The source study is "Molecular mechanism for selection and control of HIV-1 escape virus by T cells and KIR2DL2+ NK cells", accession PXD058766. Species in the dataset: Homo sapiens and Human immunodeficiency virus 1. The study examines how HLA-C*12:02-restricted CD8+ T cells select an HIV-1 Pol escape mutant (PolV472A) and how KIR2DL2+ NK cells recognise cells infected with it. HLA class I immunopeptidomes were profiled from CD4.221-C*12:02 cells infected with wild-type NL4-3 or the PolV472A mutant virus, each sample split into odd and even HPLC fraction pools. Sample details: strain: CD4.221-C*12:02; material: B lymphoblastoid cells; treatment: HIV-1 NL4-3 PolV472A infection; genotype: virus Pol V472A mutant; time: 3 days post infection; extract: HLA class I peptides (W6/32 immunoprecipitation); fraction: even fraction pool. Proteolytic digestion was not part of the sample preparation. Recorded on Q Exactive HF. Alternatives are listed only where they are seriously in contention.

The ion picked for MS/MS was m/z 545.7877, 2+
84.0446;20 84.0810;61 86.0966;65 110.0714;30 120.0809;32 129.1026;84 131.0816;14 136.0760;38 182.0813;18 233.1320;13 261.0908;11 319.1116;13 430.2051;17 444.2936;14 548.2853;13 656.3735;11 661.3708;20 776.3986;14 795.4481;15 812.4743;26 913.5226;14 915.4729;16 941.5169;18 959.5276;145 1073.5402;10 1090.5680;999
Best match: SARDLLREM (very likely, 90%)
Modified residues: none; Formula: C44H79N15O15S; Calculated monoisotopic mass: 1089.5601 Da; Precursor mass error: +0.7 ppm; Matched intensity: 74%; Backbone bonds with an ion: 6 of 8; From protein: Serine/threonine-protein kinase ULK3 (ULK3, Q6PHR2); Taxon: Homo sapiens; Precursor neutral mass: 1089.561 Da; Residues the ladder does not order: S1-R3
Fragment annotation: 84.0446 Imm-E-H2O; 86.0966 Imm-L/I; 131.0816 a2; 261.0908 y2-H2O; 430.2051 b4; 548.2853 y4; 656.3735 b6; 661.3708 y5; 776.3986 y6; 795.4481 b7-NH3; 812.4743 b7; 913.5226 a8; 915.4729 y7-NH3; 941.5169 b8; 1090.5680 precursor